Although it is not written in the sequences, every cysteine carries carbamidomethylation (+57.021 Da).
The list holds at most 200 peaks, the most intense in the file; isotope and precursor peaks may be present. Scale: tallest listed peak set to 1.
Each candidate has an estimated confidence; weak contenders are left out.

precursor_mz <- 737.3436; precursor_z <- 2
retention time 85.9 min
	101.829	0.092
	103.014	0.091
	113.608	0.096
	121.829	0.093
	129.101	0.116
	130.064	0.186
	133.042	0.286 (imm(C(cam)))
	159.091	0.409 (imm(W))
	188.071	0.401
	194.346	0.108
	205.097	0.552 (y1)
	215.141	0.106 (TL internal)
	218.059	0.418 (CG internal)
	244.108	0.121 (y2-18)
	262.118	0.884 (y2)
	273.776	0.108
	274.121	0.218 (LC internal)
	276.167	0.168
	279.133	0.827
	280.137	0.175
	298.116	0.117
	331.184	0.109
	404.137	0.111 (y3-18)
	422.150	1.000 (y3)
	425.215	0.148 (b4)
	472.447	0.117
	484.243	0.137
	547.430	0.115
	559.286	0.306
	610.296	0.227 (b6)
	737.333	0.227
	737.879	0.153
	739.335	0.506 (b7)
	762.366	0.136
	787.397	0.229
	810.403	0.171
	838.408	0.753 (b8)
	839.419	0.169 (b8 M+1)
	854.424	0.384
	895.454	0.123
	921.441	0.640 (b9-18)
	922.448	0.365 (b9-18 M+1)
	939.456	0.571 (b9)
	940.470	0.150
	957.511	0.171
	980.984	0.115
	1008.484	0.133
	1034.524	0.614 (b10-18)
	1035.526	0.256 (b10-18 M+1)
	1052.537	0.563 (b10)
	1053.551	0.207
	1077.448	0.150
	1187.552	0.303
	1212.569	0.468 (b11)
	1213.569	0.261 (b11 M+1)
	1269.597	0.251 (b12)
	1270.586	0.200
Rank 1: SSHLGQEVTLCGW
ID confidence: confident
Elemental formula: C63H96N18O21S; Calculated monoisotopic mass: 1472.6718 Da; Intensity explained: 61%; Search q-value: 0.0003; Source protein: Aspartate--tRNA ligase, mitochondrial (DARS2, Q6PI48); Protein positions: 59-71; Neutral mass: 1472.673 Da; Specificity: one end was not made by the enzyme; Order taken from the database: S1-L4, G5-Q6

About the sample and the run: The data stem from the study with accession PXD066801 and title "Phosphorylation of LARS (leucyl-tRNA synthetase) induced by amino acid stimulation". The sample derives from Homo sapiens. Recorded for this sample: strain: HEK293T; material: cells; genotype: overexpression of FLAG-tagged LARS; extract: anti-FLAG affinity purification, in-gel digest of LARS band. The protein sample was treated with trypsin for digestion. Acquired on Orbitrap Eclipse.